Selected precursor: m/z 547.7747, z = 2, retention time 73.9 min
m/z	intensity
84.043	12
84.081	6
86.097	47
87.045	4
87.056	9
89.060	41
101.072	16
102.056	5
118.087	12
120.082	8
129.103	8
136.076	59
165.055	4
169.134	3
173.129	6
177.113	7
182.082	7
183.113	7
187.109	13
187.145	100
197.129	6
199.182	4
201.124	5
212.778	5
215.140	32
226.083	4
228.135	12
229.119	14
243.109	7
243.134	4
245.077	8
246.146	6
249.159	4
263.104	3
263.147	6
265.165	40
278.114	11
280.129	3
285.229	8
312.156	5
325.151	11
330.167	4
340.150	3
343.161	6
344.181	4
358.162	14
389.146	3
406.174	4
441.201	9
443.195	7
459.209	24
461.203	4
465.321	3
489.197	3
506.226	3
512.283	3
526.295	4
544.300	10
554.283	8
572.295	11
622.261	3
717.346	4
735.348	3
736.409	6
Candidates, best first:
* TLEDIYNQV | confident
Elemental formula: C48H75N11O18 | Matched intensity: 63% | Cleavages seen: 7 of 8 | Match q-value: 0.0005 | Species: Homo sapiens
Annotated peaks:
84.043	12	?
84.081	6	?
86.097	47	immonium L/I
87.045	4	?
87.056	9	immonium N
89.060	41	?
101.072	16	immonium Q
102.056	5	immonium E
118.087	12	y1+
120.082	8	?
129.103	8	?
136.076	59	immonium Y
165.055	4	?
169.134	3	?
173.129	6	?
177.113	7	?
182.082	7	?
183.113	7	?
187.109	13	?
187.145	100	a2+
197.129	6	b2-H2O+
199.182	4	?
201.124	5	?
212.778	5	?
215.140	32	b2+
226.083	4	?
228.135	12	y2-H2O+
229.119	14	y2-NH3+
243.109	7	int. NQ
243.134	4	int. LE
245.077	8	int. ED
246.146	6	y2+
249.159	4	?
263.104	3	?
263.147	6	?
265.165	40	?
278.114	11	int. YN
280.129	3	?
285.229	8	?
312.156	5	?
325.151	11	?
330.167	4	?
340.150	3	int. LED-H2O
343.161	6	y3-NH3+
344.181	4	b3+
358.162	14	int. LED
389.146	3	?
406.174	4	int. YNQ
441.201	9	b4-H2O+
443.195	7	?
459.209	24	b4+
461.203	4	?
465.321	3	?
489.197	3	?
506.226	3	y4-NH3+
512.283	3	?
526.295	4	?
544.300	10	a5+
554.283	8	b5-H2O+
572.295	11	b5+
622.261	3	?
717.346	4	b6-H2O+
735.348	3	b6+
736.409	6	?

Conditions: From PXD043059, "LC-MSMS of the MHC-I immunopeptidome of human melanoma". The specimen is from Homo sapiens. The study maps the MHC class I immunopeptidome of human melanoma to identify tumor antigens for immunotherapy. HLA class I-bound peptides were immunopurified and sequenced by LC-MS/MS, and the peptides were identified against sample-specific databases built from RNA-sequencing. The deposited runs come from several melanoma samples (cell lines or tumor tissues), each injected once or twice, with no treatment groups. Sample conditions: extract: MHC class I immunoprecipitated peptides. Digestion enzyme: none used. Mass spectrometer used: orbitrap.